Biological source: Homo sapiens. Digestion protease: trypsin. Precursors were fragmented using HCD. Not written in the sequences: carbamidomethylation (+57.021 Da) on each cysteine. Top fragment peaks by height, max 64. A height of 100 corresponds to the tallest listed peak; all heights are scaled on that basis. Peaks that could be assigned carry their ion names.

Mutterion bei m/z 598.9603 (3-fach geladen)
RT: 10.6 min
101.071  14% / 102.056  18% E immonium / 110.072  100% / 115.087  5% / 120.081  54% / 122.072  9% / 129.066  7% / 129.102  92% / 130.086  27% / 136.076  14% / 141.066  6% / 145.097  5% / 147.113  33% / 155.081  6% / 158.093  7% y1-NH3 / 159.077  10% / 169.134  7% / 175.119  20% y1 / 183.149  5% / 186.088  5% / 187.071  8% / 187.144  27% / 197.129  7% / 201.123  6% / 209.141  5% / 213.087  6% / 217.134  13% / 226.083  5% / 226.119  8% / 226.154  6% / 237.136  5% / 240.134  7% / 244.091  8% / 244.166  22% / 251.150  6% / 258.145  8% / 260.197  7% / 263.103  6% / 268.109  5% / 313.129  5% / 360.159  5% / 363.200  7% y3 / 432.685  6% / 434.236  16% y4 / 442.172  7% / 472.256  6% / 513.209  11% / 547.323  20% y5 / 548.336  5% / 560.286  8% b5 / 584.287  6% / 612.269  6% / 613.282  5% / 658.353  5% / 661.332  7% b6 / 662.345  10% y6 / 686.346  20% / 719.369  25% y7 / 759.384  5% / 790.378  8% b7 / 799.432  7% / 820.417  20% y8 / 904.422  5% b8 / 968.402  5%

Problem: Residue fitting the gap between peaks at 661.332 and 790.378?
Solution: Difference 129.046, in line with glutamate (E) (residue mass 129.043).

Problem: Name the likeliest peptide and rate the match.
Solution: KCATVTENATGDLATSR (99%)

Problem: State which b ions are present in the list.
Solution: b5, b6, b7 and b8.